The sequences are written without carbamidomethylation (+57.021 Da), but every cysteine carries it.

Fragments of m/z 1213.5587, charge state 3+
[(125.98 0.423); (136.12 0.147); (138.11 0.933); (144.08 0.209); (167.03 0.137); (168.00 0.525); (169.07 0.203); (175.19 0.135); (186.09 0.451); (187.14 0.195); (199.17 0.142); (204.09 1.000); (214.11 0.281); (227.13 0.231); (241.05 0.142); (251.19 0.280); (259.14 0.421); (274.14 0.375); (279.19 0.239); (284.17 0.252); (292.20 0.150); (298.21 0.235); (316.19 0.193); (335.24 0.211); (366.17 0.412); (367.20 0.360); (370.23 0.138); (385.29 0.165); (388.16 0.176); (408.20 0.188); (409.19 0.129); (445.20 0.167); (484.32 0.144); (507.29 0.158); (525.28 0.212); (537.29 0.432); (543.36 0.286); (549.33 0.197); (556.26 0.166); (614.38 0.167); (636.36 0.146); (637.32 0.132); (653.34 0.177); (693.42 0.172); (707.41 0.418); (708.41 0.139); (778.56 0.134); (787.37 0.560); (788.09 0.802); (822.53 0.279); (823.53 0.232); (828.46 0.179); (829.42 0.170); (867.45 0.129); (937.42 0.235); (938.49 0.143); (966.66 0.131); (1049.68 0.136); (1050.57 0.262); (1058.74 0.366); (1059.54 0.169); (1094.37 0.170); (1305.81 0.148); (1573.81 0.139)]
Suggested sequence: none found
Observed mass: 3637.654 Da

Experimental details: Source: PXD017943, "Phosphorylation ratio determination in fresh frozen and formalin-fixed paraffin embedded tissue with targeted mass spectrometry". Sample species: Homo sapiens. Conditions of this sample: material: fresh frozen brain tissue; clinical group: normal brain. What were the spectra measured on? Orbitrap Fusion Lumos. Fragments were measured at unit resolution, so match them within 0.5 m/z.